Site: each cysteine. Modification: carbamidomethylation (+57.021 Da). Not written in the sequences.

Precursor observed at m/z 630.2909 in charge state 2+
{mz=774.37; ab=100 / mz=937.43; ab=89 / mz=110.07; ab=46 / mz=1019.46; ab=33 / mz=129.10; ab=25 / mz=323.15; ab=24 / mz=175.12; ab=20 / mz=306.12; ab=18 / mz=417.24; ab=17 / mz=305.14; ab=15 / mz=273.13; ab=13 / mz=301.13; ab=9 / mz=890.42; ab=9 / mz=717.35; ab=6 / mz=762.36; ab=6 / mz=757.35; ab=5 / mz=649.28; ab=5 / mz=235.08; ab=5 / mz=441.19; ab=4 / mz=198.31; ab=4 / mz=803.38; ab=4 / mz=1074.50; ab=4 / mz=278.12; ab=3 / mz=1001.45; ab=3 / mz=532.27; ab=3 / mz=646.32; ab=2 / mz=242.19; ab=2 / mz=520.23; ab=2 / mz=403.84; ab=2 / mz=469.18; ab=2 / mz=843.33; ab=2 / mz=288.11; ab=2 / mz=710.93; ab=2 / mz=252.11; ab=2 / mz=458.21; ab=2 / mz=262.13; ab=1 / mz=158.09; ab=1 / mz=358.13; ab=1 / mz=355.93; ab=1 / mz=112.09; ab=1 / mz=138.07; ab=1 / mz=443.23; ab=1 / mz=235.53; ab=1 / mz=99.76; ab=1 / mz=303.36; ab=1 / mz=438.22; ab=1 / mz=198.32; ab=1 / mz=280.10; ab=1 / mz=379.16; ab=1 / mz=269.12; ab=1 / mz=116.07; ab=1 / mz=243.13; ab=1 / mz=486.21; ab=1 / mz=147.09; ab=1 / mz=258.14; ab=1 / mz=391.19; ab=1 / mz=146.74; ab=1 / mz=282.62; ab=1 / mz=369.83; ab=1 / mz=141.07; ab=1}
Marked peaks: 774.37 [y7], 937.43 [y8], 110.07 [immonium H], 323.15 [b3], 175.12 [y1], 306.12 [b3-NH3], 417.24 [y3], 305.14 [b3-H2O], 273.13 [int HY-CO], 301.13 [int HY], 717.35 [y6], 757.35 [y7-NH3], 1074.50 [y9], 532.27 [y4], 646.32 [y5], 469.18 [b4-NH3], 843.33 [b8], 252.11 [int NH], 458.21 [a4], 158.09 [a2], 358.13 [int GAND], 112.09 [immonium R-NH3], 243.13 [int IE], 486.21 [b4]
Candidates, best first:
* ANHYGANDIER (99%)
PTMs: none | Formula: C52H78N18O19 | Monoisotopic mass: 1258.5691 Da | Precursor error: -1.4 ppm | Backbone bonds with an ion: 8 of 10 | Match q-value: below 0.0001
Another precursor seems to contribute: LKEQLEESER (2+), giving 242.19 [b2], 391.19 [y3], 520.23 [y4], 649.28 [y5], 762.36 [y6], 890.42 [y7], 1019.46 [y8]

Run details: Organism of origin: Schistosoma mansoni. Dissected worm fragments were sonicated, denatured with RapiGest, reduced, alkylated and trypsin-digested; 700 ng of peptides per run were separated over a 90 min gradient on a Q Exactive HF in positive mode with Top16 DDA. Recorded for this sample: material: esophageal fragment of adult worm; time: adult, 45 days after mouse infection. The sample was digested using trypsin. Analysis was carried out on Q Exactive HF.